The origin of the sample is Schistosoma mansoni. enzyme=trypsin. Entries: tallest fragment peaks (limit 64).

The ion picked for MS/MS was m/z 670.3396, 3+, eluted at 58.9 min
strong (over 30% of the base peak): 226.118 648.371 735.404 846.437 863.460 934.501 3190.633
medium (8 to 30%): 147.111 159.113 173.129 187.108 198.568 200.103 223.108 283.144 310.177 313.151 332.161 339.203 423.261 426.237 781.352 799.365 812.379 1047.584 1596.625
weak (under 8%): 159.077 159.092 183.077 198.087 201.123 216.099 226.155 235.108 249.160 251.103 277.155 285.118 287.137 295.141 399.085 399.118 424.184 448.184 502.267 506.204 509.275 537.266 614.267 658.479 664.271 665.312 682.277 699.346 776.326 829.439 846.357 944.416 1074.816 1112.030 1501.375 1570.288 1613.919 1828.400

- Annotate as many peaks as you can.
  147.111 y1
159.077 SA internal
159.113 a2
187.108 b2
198.087 QS-H2O internal
200.103 AQ internal
216.099 QS internal
223.108 SY-CO internal
226.118 PQ internal
235.108 FS internal
249.160 YL-CO internal
251.103 SY internal
277.155 YL internal
287.137 AQS internal
295.141 QSP-H2O internal
310.177 y2
313.151 QSP internal
332.161 b3-H2O
339.203 PQL internal
423.261 y3
426.237 SPQL internal
502.267 PQLY internal
648.371 y5
735.404 y6
781.352 b8-H2O
799.365 b8
846.437 y7-NH3
863.460 y7
934.501 y8
944.416 b9-H2O
1047.584 y9

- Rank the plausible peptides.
  VSYFSGSAYLAQSPQLYK [almost certain]

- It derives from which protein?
  Aspartate--tRNA ligase, cytoplasmic (G4VJ11), residues 262 to 279.